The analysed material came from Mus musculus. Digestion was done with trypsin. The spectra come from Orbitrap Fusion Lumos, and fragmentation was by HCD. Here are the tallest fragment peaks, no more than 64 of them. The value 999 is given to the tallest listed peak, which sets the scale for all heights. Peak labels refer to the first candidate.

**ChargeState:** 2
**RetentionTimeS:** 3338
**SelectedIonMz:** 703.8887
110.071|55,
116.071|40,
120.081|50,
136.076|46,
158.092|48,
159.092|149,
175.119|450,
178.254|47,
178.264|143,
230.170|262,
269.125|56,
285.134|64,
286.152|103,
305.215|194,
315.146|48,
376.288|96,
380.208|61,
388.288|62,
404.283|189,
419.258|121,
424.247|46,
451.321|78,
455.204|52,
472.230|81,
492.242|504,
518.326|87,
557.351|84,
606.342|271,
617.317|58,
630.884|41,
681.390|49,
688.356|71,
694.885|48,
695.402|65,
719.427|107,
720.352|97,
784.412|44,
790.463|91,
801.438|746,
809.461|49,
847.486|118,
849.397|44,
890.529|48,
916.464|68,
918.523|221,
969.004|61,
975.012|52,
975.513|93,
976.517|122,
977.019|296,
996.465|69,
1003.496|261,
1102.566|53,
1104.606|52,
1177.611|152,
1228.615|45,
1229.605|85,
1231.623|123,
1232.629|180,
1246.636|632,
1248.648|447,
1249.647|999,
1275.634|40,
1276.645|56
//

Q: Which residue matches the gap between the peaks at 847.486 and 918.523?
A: Between the peaks lies a gap of 71.037, matching alanine (A), for which the residue mass is 71.037.

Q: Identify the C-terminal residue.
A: The residue is arginine (R).

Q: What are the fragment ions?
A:
175.119	y1
617.317	y5
688.356	y6
801.438	y7
916.464	y8
1003.496	y9
404.283	b1
606.342	b3
719.427	b4
790.463	b5
847.486	b6
918.523	b7
1104.606	b8
158.092	y1-NH3
286.152	y2-NH3
472.230	y3-NH3
784.412	y7-NH3
376.288	a1
890.529	a7
694.885	parent-H2O^2+
315.146	internal GAW
159.092	Imm-W
305.215	tag ion

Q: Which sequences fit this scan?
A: [+304.2071]-VSDIAGAWQR
Reliability: firm, 99%

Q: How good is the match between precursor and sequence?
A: That is an error of -0.7 ppm, since the calculated m/z is 703.8892.

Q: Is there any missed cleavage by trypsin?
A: Zero.

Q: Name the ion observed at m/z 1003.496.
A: The identity of the m/z 1003.496 peak is y9: the last 9 residues (SDIAGAWQR), charge 1+.